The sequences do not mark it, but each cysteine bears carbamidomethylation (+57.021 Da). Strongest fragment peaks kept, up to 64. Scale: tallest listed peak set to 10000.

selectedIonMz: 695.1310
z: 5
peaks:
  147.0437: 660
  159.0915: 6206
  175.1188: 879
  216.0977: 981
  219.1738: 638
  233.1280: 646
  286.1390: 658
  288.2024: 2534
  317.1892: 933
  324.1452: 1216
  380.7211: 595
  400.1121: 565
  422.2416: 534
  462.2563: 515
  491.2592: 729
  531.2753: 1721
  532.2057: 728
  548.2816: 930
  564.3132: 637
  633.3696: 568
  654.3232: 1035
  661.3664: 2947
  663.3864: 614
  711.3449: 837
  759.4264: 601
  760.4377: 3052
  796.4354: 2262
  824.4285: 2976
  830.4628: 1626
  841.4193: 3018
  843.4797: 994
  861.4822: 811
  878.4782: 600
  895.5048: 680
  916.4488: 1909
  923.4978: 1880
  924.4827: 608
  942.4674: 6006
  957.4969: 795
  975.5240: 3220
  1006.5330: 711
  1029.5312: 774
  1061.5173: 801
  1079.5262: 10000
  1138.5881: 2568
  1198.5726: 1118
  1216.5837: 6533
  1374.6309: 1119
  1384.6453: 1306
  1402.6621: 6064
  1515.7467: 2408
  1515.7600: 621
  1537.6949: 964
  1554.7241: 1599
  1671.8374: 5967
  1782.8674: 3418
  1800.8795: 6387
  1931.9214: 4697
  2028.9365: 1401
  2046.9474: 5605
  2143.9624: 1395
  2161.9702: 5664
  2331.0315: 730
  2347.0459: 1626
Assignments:
- 159.0915: W immonium
- 175.1188: y1+
- 216.0977: TN internal
- 233.1280: a2+
- 286.1390: EK(+27.99) internal
- 288.2024: y2+
- 324.1452: WH internal
- 532.2057: DMEK(+27.99) internal
- 841.4193: y6+
- 942.4674: y7+
- 1061.5173: y8-H2O+
- 1079.5262: y8+
- 1198.5726: y9-H2O+
- 1216.5837: y9+
- 1384.6453: y10-H2O+
- 1402.6621: y10+
- 1515.7467: y11+
- 1671.8374: y12+
- 1782.8674: y13-H2O+
- 1800.8795: y13+
- 1931.9214: y14+
- 2028.9365: y15-H2O+
- 2046.9474: y15+
- 2143.9624: y16-H2O+
- 2161.9702: y16+
- 2331.0315: y17-NH3+
Rank 1: YPIEHGIVTNWDDMEK(+27.99)IWHHTFYNELR
Conf.: 0.85
Competing matches: something unlisted [0.15]
Modifications: formylation on K16 | Elemental formula: C160H223N41O45S | Theoretical neutral mass: 3470.6142 Da | Precursor mass error: +1.3 ppm | Share of listed intensity explained: 65% | Bond coverage: 13 of 26 | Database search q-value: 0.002

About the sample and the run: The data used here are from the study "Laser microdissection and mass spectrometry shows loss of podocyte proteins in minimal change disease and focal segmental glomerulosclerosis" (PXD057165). Taxon: Homo sapiens. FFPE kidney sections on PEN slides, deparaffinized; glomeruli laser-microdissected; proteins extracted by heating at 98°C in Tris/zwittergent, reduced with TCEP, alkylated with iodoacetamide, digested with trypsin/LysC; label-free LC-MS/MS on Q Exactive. Sample details: material: kidney glomeruli (laser-microdissected, FFPE biopsy); clinical group: membranous nephropathy. The peptides come from proteins digested with trypsin. Which instrument? Q Exactive.